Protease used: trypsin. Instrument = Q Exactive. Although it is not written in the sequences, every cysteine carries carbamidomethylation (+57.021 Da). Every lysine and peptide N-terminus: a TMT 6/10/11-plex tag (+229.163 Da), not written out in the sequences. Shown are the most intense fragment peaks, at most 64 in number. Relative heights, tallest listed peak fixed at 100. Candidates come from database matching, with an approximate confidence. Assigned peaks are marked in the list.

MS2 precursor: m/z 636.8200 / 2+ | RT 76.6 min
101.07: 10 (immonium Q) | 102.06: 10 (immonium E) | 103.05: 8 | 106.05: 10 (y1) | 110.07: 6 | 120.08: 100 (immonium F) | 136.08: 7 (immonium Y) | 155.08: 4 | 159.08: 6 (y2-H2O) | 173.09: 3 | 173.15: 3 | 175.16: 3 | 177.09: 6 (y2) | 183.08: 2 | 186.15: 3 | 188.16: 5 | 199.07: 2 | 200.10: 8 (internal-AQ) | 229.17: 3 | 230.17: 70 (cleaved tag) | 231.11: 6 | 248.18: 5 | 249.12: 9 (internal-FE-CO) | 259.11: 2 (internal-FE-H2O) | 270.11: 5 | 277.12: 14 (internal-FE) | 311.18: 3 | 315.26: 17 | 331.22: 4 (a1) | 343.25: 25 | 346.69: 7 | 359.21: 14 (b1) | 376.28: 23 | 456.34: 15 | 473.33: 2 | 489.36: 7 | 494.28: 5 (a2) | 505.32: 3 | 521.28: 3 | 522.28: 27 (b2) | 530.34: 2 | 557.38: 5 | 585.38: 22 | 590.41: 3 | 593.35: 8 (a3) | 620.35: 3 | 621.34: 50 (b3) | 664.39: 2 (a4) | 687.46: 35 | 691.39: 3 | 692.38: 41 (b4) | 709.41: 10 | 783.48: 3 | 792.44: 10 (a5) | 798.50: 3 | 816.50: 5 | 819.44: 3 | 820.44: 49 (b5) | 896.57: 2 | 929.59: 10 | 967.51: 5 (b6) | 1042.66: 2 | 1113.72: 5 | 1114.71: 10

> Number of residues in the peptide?
9 residues.

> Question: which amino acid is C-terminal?
Serine, S.

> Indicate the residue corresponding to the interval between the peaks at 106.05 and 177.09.
The separation is 71.04, consistent with alanine (A) at residue mass 71.04.

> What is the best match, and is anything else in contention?
EYVAQFEAS
Probability: 99%

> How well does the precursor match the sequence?
Against the calculated m/z of 636.8191, the error is +1.4 ppm.

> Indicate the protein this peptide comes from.
Apolipoprotein A-I (APOA1, A0ABI7YH13), residues 101 to 109.